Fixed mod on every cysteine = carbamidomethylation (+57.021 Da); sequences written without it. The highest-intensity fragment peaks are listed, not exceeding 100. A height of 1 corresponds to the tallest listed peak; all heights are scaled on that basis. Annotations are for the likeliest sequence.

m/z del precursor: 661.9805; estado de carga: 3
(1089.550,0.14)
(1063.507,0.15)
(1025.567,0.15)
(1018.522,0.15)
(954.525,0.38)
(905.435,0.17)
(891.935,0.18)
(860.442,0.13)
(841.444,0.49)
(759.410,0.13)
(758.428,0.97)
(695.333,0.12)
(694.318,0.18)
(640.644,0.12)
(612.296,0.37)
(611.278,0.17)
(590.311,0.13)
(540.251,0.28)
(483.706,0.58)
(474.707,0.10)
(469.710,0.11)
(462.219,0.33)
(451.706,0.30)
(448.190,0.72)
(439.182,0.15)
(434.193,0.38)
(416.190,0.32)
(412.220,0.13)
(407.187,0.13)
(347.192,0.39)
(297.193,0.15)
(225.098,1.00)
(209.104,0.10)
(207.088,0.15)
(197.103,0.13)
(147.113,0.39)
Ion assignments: 147.113 -> y1 +K, 347.192 -> y3 +AE, 462.219 -> y4 +D, 590.311 -> y5 +K, 905.435 -> y8 +M[+15.9949]PA, 1018.522 -> y9 +I, 1089.550 -> y10 +A, 225.098 -> b2 +HS, 611.278 -> b6, 448.190 -> b8^2+ +M[+15.9949]H, 483.706 -> b9^2+ +A, 841.444 -> y8-64, 954.525 -> y9-64, 1025.567 -> y10-64, 207.088 -> b2-18, 694.318 -> b7-64, 439.182 -> b8-18^2+, 474.707 -> b9-18^2+, 197.103 -> a2, 640.644 -> p-64^3+, 209.104 -> internal HA, 297.193 -> internal PAK, 412.220 -> internal PAKD, 612.296 -> internal PAKDAE
Proposed sequence: HSSVEAM[+15.9949]HAIM[+15.9949]PAKDAEK (prob. 99%)
Mods: oxidation on M7 and oxidation on M11
Calculated mass: 1982.9190 Da
Backbone bonds with an ion: 9 of 17
Source protein: Vitellogenin domain-containing protein (DPMN_192633, A0A9D4BFA6)
Residues: 372-389
Precursor neutral mass: 1982.920 Da

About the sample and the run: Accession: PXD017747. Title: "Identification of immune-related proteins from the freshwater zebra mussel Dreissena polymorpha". Sample species: Dreissena polymorpha. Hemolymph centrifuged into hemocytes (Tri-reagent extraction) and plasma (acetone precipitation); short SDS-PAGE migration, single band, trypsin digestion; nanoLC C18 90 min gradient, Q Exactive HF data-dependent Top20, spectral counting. The protein sample was treated with trypsin for digestion. The data come from Q Exactive HF.